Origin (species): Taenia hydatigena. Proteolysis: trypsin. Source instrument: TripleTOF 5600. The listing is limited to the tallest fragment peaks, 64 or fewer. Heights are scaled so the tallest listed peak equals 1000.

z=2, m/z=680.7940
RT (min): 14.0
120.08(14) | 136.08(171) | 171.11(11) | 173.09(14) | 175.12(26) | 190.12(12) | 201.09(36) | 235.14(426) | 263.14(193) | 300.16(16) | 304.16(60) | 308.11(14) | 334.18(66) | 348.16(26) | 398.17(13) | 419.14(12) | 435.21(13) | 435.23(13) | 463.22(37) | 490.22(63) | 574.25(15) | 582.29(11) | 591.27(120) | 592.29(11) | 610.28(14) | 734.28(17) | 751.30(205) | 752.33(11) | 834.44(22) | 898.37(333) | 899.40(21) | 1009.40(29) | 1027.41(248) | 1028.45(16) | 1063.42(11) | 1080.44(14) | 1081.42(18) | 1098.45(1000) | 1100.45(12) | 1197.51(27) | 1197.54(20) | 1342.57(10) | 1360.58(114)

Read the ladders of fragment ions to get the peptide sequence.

The neutral mass calculated from the precursor m/z 680.7940 and charge 2+ is 1359.573 Da.

y series (read from the C-terminus; start 19.018, water plus a proton):
y1 175.12: +156.10 = R
y2 304.16: +129.04 = E
y? 490.22: +186.06 = tentatively W, or A + D, or E + G, order unknown
y? 591.27: +101.05 = T
y? 751.30: +160.03 = C(+57.02)
y? 898.37: +147.07 = F
y? 1027.41: +129.04 = E
y? 1098.45: +71.04 = A
y? 1197.51: +99.06 = V
Delta mass, final y ion to intact peptide (MH+): 163.07 = Y

Starting from a proton (1.007), the b series reads from the N-terminus:
b2 263.14: +262.13 = tentatively V + Y, order unknown
b3 334.18: +71.04 = A
b4 463.22: +129.04 = E
b5 610.28: +147.06 = F

These steps get as far as YVAEFC(cam)T<gap 186.06>ER, leaving the gaps open.

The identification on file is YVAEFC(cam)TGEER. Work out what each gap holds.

GE accounts for the 186.06 gap (calc. 186.064).
The peptide's calculated mass is 1359.577 Da.

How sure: near certain
Fragment annotation:
| m/z | ion |
|---|---|
| 120.08 | F immonium |
| 136.08 | Y immonium |
| 171.11 | internal VA |
| 173.09 | internal AE-CO |
| 175.12 | y_1 |
| 201.09 | internal AE |
| 235.14 | a_2 |
| 263.14 | b_2 |
| 300.16 | internal VAE |
| 304.16 | y_2 |
| 308.11 | internal FC(cam) |
| 334.18 | b_3 |
| 348.16 | internal AEF |
| 463.22 | b_4 |
| 490.22 | y_4 |
| 574.25 | y_5-NH3 |
| 582.29 | a_5 |
| 591.27 | y_5 |
| 610.28 | b_5 |
| 734.28 | y_6-NH3 |
| 751.30 | y_6 |
| 898.37 | y_7 |
| 1009.40 | y_8-H2O |
| 1027.41 | y_8 |
| 1080.44 | y_9-H2O |
| 1081.42 | y_9-NH3 |
| 1098.45 | y_9 |
| 1197.51 | y_10 |
| 1360.58 | prec |